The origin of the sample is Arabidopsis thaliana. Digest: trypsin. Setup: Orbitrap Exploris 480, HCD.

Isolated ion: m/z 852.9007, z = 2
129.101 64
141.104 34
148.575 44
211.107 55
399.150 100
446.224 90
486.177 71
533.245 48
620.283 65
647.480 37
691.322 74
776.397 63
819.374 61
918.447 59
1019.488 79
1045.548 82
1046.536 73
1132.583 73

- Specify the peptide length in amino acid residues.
  A total of 17 residues.

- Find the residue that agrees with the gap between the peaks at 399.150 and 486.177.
  The interval measures 87.027 and matches serine (S), residue mass 87.032.

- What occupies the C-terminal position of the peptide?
  The residue is lysine (K).

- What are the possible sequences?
  [Gln->pyro-Glu]-QATDSSLTVQASSPSDK
Assignment confidence: 99%

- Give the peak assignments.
  129.101: y_1-H2O
399.150: b_4
446.224: y_4
486.177: b_5
533.245: y_5
620.283: y_6
691.322: y_7
819.374: y_8
918.447: y_9
1019.488: y_10
1132.583: y_11

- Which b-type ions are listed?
  b4 and b5.

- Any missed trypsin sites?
  No missed sites.

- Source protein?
  Proline-tRNA ligase (DUF1680) (At5g12960, Q84W43), residues 744 to 760; it is shared, with other genes numbering 8.

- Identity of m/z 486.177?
  Assignment for m/z 486.177: b_5, i.e. the first 5 residues (QATDS), charge 1+.